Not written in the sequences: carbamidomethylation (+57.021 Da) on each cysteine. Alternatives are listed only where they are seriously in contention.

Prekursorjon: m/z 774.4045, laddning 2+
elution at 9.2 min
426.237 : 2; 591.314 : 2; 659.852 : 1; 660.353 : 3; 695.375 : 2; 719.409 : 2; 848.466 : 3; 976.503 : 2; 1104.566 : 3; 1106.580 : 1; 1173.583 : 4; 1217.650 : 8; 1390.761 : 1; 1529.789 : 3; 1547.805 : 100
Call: SAATLQQEKTDTVR, probability 0.99
Modified residues: none
Chemical formula: C63H110N20O25
Monoisotopic mass: 1546.7951 Da
Precursor mass error: -0.4 ppm
Explained intensity: 92%
Backbone bonds with an ion: 8 of 13
Protein match: Fibulin-1 (FBLN1, P23142)
Position in protein: 563-576
Protein's organism: Homo sapiens
Observed mass: 1546.794 Da
Order taken from the database: S1-A2, Q7-E8, T10-D11, T12-R14
Matched peaks:
426.237 : 2 (b5-H2O); 591.314 : 2 (y5); 659.852 : 1 (y11^2+); 660.353 : 3 (unassigned); 695.375 : 2 (y12^2+); 719.409 : 2 (y6); 848.466 : 3 (unassigned); 976.503 : 2 (y8); 1104.566 : 3 (y9); 1106.580 : 1 (unassigned); 1173.583 : 4 (b11); 1217.650 : 8 (y10); 1390.761 : 1 (unassigned); 1529.789 : 3 (unassigned); 1547.805 : 100 (prec)

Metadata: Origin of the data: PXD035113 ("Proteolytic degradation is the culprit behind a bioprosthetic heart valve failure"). The origin of the sample is Homo sapiens. The enzyme used for digestion was trypsin. Instrument: maXis.